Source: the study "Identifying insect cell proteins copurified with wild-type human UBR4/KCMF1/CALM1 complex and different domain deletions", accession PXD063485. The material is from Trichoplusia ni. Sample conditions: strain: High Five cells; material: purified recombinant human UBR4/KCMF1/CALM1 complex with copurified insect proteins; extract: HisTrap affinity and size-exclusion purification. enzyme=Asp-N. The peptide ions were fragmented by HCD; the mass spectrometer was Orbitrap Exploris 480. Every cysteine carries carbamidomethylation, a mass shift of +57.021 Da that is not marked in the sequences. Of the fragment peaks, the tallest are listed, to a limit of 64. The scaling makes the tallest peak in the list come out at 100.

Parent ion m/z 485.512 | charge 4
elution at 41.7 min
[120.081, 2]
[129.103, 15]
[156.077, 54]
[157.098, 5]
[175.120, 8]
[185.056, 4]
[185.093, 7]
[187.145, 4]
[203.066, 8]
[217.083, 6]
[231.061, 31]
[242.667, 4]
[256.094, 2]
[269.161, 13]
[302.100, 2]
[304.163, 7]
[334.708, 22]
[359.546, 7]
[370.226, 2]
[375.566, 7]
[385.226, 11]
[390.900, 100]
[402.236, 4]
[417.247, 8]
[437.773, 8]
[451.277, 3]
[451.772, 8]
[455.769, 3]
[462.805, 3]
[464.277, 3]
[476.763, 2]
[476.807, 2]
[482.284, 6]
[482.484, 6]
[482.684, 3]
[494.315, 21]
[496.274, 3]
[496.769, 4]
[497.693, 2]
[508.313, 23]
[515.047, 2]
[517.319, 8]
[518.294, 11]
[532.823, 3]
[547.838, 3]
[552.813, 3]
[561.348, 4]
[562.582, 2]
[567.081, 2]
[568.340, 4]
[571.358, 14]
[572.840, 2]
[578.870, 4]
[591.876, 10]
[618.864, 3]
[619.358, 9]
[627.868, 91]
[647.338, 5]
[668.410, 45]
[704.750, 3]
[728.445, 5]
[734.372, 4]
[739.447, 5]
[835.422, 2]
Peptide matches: {"DKRFSKQTITSETIER": 0.90}
Modifications: none | Chemical formula: C82H139N25O29 | Theoretical neutral mass: 1938.0171 Da | Matched intensity: 8% | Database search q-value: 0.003 | Source protein: Talin-1 isoform X1 (LOC113499982, A0A7E5W6Y1) | Protein's organism: Trichoplusia ni | Observed mass: 1938.019 Da
Peak annotations:
mz,ion
518.294,y4
417.247,y3
175.120,y1
304.163,y2
647.338,y5
734.372,y6
552.813,b9(2+)
496.274,b8(2+)
835.422,y7
120.081,imm F